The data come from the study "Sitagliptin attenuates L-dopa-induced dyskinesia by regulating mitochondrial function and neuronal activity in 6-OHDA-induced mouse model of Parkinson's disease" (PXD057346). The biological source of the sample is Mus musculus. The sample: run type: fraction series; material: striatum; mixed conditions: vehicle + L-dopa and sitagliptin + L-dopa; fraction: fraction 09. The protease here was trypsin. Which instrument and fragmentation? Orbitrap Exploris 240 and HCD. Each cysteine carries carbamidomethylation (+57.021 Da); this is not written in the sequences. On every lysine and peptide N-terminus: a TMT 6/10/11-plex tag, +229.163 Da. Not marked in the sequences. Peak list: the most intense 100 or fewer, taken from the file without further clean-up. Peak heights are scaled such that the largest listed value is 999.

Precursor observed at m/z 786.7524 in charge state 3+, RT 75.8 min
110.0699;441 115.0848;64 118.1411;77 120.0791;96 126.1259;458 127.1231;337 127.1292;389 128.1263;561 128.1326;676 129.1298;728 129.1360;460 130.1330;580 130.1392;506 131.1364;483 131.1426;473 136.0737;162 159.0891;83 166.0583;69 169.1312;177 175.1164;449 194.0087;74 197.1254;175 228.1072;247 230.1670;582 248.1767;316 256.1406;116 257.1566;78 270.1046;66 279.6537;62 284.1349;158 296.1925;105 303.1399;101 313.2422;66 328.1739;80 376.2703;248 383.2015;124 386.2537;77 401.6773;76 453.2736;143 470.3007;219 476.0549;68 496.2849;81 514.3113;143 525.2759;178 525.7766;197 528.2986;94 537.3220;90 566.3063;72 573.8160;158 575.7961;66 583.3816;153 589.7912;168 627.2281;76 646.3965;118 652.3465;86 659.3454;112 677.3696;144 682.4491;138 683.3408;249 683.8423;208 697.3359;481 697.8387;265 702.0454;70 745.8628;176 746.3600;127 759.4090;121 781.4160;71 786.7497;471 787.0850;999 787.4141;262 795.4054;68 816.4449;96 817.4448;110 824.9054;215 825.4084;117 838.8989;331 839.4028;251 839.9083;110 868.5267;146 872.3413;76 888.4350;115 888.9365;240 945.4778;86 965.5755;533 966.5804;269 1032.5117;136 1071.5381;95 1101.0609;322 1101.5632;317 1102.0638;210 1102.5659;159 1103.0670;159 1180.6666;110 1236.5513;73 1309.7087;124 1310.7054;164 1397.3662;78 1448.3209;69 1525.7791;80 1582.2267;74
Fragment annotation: reporter ion at 126.1259, reporter ion at 127.1231, reporter ion at 127.1292, reporter ion at 128.1263, reporter ion at 128.1326, reporter ion at 129.1298, reporter ion at 129.1360, reporter ion at 130.1330, reporter ion at 130.1392, reporter ion at 131.1364, reporter ion at 131.1426, Y immonium at 136.0737, W immonium at 159.0891, y1 at 175.1164, whole tag at 230.1670, y2-NH3 at 257.1566, PVV internal at 296.1925, PWV internal at 383.2015, b2 at 386.2537, y4-NH3 at 453.2736, y4 at 470.3007, PWVL internal at 496.2849, b4 at 514.3113, b8(2+) at 525.2759, b8(2+) iso1 at 525.7766, y5 at 583.3816, b9(2+) at 589.7912, b5 at 677.3696, y6 at 682.4491, b11(2+) at 697.3359, b11(2+) iso1 at 697.8387, b12(2+) at 745.8628, b12(2+) iso1 at 746.3600, precursor(3+) at 786.7497, precursor(3+) iso1 at 787.0850, precursor(3+) iso2 at 787.4141, b6-NH3 at 816.4449, b13(2+) at 838.8989, b13(2+) iso1 at 839.4028, b13(2+) iso2 at 839.9083, y7 at 868.5267, b14(2+) at 888.4350, b14(2+) iso1 at 888.9365, y8 at 965.5755, y8 iso1 at 966.5804, b8-NH3 at 1032.5117, y10 at 1180.6666, y11 at 1309.7087, y11 iso1 at 1310.7054, y13 at 1525.7791
Likeliest peptide: GVGAYRTDESQPWVLPVVR
Confidence: secure, 99%
Chemical formula: C104[13C]4H169N28[15N]O30; Error: -14.4 ppm; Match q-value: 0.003; Protein's organism: Mus musculus